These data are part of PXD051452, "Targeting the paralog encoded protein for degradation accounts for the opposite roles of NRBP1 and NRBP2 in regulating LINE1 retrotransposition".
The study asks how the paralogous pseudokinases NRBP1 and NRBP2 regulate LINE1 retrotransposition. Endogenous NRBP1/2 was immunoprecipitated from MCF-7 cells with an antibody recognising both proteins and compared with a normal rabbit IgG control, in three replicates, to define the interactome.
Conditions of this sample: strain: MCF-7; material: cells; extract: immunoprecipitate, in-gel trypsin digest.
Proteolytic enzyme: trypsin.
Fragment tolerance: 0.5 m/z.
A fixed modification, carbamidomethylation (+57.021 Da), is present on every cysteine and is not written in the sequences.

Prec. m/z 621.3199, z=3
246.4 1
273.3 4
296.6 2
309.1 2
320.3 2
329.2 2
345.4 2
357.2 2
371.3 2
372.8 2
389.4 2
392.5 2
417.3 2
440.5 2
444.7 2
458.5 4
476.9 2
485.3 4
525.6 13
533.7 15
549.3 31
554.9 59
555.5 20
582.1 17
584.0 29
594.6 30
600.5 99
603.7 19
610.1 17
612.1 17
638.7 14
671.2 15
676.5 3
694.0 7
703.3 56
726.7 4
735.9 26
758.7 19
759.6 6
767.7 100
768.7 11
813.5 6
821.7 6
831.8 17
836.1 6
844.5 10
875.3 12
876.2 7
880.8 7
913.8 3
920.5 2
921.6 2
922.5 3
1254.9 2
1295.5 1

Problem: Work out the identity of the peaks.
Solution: 329.2 (b3) | 458.5 (b4) | 525.6 (y8++) | 554.9 (y13+++) | 582.1 (y9++) | 584.0 (y14+++) | 638.7 (y10++) | 694.0 (y11-H2O++) | 703.3 (y11++) | 758.7 (y12-H2O++ or y12-NH3++) | 767.7 (y12++) | 813.5 (b7) | 831.8 (y13++) | 844.5 (b14++) | 875.3 (y14++)

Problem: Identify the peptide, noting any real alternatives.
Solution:
1. LSKEELIQNM(ox)DRVDR (confidence 0.99)

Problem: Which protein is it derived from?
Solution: Nuclear receptor corepressor 2 (NCOR2, Q9Y618), residues 167 to 181.